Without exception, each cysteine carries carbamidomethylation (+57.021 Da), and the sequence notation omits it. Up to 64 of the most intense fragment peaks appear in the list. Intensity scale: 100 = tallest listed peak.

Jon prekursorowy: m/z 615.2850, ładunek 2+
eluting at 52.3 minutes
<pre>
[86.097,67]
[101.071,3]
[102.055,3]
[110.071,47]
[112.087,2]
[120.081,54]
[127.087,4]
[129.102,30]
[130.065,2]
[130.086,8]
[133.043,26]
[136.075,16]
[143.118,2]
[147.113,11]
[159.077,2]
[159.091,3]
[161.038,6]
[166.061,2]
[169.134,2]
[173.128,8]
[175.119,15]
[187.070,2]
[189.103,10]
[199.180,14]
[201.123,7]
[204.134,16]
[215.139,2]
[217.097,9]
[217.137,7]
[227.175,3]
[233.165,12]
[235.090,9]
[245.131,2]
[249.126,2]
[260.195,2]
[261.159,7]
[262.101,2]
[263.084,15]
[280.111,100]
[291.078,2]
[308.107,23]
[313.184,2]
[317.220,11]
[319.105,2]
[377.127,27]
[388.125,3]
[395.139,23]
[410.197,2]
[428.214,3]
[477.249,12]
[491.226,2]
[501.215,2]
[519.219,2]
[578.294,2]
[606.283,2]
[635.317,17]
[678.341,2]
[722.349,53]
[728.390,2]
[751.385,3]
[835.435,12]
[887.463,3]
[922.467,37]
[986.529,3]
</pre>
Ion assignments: y1 = 147.11, y2 = 204.13, y3 = 317.22, y4 = 477.25, y5 = 578.29, y6 = 635.32, y7 = 722.35, y8 = 835.44, y9 = 922.47, b2 = 308.11, b3 = 395.14, y1-H2O = 129.10, y1-NH3 = 130.09, b3-H2O = 377.13, a1 = 133.04, a2 = 280.11, parent-H2O^2 = 606.28, internal-GT = 159.08, internal-SI-CO = 173.13, internal-SI = 201.12, internal-GTC = 319.11, immonium L/I = 86.10, immonium F = 120.08
ID: CFSISGTCLGK, 99%
Calculated monoisotopic mass: 1228.5580 Da; Error: -2.1 ppm; Matched intensity: 70%; Bond coverage: 9 of 10; Taxon: Dreissena polymorpha; Precursor neutral mass: 1228.555 Da; Order taken from the database: C1-F2

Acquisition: The material is from Dreissena polymorpha. The protease used was trypsin. Data acquired on Q Exactive HF.